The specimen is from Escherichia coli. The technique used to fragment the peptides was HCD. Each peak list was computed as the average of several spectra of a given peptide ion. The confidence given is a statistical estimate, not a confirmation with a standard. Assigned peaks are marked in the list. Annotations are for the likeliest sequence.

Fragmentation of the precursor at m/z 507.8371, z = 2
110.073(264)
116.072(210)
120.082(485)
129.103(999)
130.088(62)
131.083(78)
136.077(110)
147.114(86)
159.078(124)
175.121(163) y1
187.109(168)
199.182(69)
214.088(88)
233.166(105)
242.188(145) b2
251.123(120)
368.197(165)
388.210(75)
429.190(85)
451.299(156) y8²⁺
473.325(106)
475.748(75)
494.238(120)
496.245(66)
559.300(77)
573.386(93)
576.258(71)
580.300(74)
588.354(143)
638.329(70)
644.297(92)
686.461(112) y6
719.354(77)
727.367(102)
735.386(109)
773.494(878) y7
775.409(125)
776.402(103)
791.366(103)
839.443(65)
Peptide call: LKSLTLLAR
Assignment confidence: near certain, 99%
Other candidates: none close
Elemental formula: C46H87N13O12; Matched intensity: 23%; Backbone bonds with an ion: 4 of 8; Order taken from the database: L4-A8